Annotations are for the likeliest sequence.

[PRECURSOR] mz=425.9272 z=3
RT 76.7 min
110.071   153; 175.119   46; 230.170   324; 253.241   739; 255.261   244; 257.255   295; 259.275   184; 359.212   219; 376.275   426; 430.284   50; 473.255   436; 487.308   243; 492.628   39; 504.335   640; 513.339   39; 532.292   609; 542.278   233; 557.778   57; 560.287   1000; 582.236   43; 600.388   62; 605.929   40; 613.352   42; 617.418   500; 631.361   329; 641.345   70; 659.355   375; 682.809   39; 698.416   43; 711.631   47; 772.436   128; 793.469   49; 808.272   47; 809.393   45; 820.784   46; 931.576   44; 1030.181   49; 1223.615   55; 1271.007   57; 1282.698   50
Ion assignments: 560.29 = b3, 504.34 = y2, 532.29 = a3, 617.42 = y3, 473.26 = b2, 376.28 = y1, 659.36 = b4, 631.36 = a4, 230.17 = cleaved tag, 487.31 = y2-NH3, 542.28 = b3-H2O, 359.21 = b1, 772.44 = b5, 641.35 = b4-H2O, 600.39 = y3-NH3
Candidate sequences:
1. [TMT6plex]-ENSVLQK[TMT6plex] 99%
Elemental formula: C50[13C]8H100N12[15N]2O17; Explained intensity: 69%; Bonds covered: 6 of 6; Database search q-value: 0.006; Protein: Fucolectin tachylectin-4 pentraxin-1 domain-containing protein (MGAL_10B059956, A0A8B6E4M4); Location: 57-63; Observed mass: 1274.760 Da; Order not fixed by the main ion series: none

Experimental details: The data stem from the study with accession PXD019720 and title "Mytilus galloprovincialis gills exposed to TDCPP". Sample: Mytilus galloprovincialis. The sample: run type: fraction series; material: gills; mixed conditions: control, solvent control (acetone) and TDCPP 10 µg/L at 7 and 28 days; extract: high pH reversed-phase peptide fraction; fraction: fraction 4. Protein digestion was performed with trypsin. The measurements were made on LTQ Orbitrap Elite.